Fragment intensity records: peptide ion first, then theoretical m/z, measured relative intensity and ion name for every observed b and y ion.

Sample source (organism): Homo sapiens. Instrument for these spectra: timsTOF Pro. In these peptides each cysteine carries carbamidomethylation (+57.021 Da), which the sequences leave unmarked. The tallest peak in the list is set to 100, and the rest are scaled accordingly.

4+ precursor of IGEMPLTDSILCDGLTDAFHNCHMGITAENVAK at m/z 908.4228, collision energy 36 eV
300.155;86 (b3)
431.196;73 (b4)
528.249;41 (b5)
585.800;39 (y11++)
641.333;28 (b6)
732.389;31 (y7)
742.380;46 (b7)
791.367;47 (y14++)
845.473;77 (y8)
857.407;43 (b8)
902.494;75 (y9)
957.933;40 (y17++)
1008.457;100 (y18++)
1033.535;16 (y10)
1057.523;71 (b10)
1064.999;36 (y19++)
1093.510;11 (y20++)
1094.008;71 (b20++)
1151.023;61 (y21++)
1170.594;46 (y11)
1287.580;24 (y23++)
1444.667;42 (y13)
1502.687;11 (b14)

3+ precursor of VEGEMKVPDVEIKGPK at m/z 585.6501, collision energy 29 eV
244.166;87 (y2)
301.187;71 (y3)
385.742;36 (y7++)
415.182;52 (b4)
429.282;61 (y4)
491.782;100 (y9++)
541.316;83 (y10++)
542.366;67 (y5)
605.364;73 (y11++)
670.884;57 (y12++)
671.409;25 (y6)
674.318;34 (b6)
756.392;48 (b14++)
763.916;52 (y14++)
770.477;41 (y7)
773.386;47 (b7)
804.919;10 (b15++)
828.437;73 (y15++)
982.557;74 (y9)
985.466;32 (b9)
1081.625;53 (y10)

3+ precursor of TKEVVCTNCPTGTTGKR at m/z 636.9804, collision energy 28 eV
359.193;58 (b3)
409.230;100 (y8++)
458.261;37 (b4)
557.329;48 (b5)
562.331;39 (y5)
596.791;63 (y11++)
619.352;72 (y6)
676.806;87 (y12++)
717.360;51 (b6)
726.340;48 (y13++)
775.874;26 (y14++)
817.453;60 (y8)
840.396;86 (y15++)
867.911;61 (b16++)
932.451;20 (b8)
1092.481;19 (b9)
1451.673;9 (y13)

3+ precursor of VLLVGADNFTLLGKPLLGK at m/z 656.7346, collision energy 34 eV
213.160;50 (b2)
317.218;20 (y3)
326.244;34 (b3)
328.229;47 (y6++)
413.281;56 (y8++)
469.823;54 (y9++)
520.347;51 (y10++)
527.355;88 (y5)
650.903;27 (y12++)
655.450;19 (y6)
708.417;36 (y13++)
712.472;100 (y7)
743.935;32 (y14++)
772.446;37 (y15++)
821.980;41 (y16++)
825.556;11 (y8)
878.522;47 (y17++)
935.064;13 (y18++)
938.640;63 (y9)
1039.687;63 (y10)
1186.756;24 (y11)
1300.799;10 (y12)
1415.826;12 (y13)
1486.863;43 (y14)
1543.884;20 (y15)

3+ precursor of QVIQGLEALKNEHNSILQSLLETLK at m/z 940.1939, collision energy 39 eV
361.245;73 (y3)
490.287;24 (y4)
639.382;16 (b6)
716.455;15 (y6)
803.487;27 (y7)
839.462;57 (b8)
869.970;14 (y15++)
944.518;57 (b17++)
1008.547;39 (b18++)
1044.630;55 (y9)
1080.641;34 (b10)
1090.600;32 (y19++)
1147.142;36 (y20++)
1157.714;82 (y10)
1175.652;100 (y21++)
1194.684;81 (b11)
1229.669;51 (b22++)
1239.682;69 (y22++)
1244.746;14 (y11)
1296.224;30 (y23++)
1345.758;45 (y24++)
1358.789;47 (y12)
1460.786;14 (b13)

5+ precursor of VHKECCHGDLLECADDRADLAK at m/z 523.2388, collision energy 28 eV
237.135;79 (b2)
331.234;23 (y3)
337.203;73 (y6++)
365.230;49 (b3)
487.749;41 (y9++)
494.272;31 (b4)
562.224;73 (b9++)
567.764;73 (y10++)
618.766;69 (b10++)
632.285;100 (y11++)
654.303;23 (b5)
673.399;37 (y6)
788.426;64 (y7)
814.333;11 (b6)
903.453;22 (y8)
974.490;29 (y9)
1123.441;9 (b9)
1141.473;18 (b19++)

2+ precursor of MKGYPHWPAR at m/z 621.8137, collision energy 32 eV
260.143;81 (b2)
317.164;36 (b3)
343.209;74 (y3)
480.228;68 (b4)
529.288;32 (y4)
666.347;8 (y5)
714.339;20 (b6)
763.400;100 (y6)
900.419;21 (b7)
926.463;17 (y7)
983.485;70 (y8)
1111.580;7 (y9)

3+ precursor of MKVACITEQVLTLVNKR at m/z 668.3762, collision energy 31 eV
260.143;60 (b2)
359.211;18 (b3)
402.709;8 (b7++)
417.257;39 (y3)
422.274;100 (y7++)
430.248;24 (b4)
516.325;25 (y4)
531.260;62 (b9++)
580.794;30 (b10++)
590.279;56 (b5)
629.409;30 (y5)
650.883;36 (y11++)
687.860;28 (b12++)
703.363;32 (b6)
730.457;74 (y6)
787.440;43 (y13++)
822.959;52 (y14++)
843.541;96 (y7)
872.493;50 (y15++)
915.005;32 (b16++)
933.453;31 (b8)
936.540;60 (y16++)
942.609;18 (y8)
1061.512;45 (b9)
1070.668;16 (y9)
1160.580;8 (b10)
1199.711;21 (y10)
1273.664;42 (b11)
1300.758;18 (y11)